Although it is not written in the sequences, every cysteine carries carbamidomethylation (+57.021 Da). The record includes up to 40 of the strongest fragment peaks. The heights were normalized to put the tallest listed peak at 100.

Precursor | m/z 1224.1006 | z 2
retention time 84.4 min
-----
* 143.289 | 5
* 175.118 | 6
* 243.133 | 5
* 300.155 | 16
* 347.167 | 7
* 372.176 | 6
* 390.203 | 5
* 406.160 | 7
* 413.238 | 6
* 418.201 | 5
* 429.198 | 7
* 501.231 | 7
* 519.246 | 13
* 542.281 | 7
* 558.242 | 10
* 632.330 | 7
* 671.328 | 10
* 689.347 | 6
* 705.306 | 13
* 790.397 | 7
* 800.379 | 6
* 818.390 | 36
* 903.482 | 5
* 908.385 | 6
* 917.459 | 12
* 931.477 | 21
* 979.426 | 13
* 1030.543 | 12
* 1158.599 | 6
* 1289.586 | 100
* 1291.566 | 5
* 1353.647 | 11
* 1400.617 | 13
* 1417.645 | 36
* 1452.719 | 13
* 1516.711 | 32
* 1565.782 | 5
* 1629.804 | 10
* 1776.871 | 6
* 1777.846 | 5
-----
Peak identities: [(175.118, "y1 +R"), (347.167, "y3 +GD"), (418.201, "y4 +A"), (519.246, "y5 +T"), (908.385, "y8 +NM(+15.99)Q"), (979.426, "y9 +A"), (1289.586, "y12 +PNV"), (1417.645, "y13 +Q"), (1516.711, "y14 +V"), (1629.804, "y15 +I"), (1776.871, "y16 +F"), (300.155, "b3 +LGE"), (413.238, "b4 +I"), (542.281, "b5 +E"), (671.328, "b6 +E"), (818.390, "b7 +F"), (931.477, "b8 +I"), (1030.543, "b9 +V"), (1158.599, "b10 +Q"), (1353.647, "y13-CH4SO"), (1400.617, "y13-NH3"), (1452.719, "y14-CH4SO"), (800.379, "b7-H2O"), (790.397, "a7"), (903.482, "a8"), (243.133, "int EI"), (372.176, "int EIE"), (390.203, "int EFI"), (406.160, "int EEF"), (429.198, "int GEIE")]
Sequence: LGEIEEFIVQPNVANM(+15.99)QTAGDR (prob. 0.99)
Elemental formula: C104H167N29O37S; Precursor error: +2.8 ppm; Backbone bonds with an ion: 14 of 21; Protein: Clathrin heavy chain (AXG93_2402s1260, A0A176VTJ1); Protein's organism: Marchantia polymorpha; Order not fixed by the main ion series: L1-E3, P11-V13, N15-Q17, G20-D21

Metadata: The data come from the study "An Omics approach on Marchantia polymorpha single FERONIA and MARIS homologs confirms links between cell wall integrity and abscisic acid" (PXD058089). This one is from Marchantia polymorpha. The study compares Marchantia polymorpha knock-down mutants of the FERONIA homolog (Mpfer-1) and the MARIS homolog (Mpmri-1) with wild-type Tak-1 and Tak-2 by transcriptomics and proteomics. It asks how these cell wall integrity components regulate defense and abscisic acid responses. Recorded for this sample: run type: fraction series; material: thallus with rhizoids; pooled conditions: Tak-1, Tak-2, Mpfer-1, Mpmri-1; extract: strong cation exchange fractionation; fraction: SCX fraction 6. Digestion of the proteins employed trypsin. Instrument = Q Exactive Plus; fragmentation = HCD.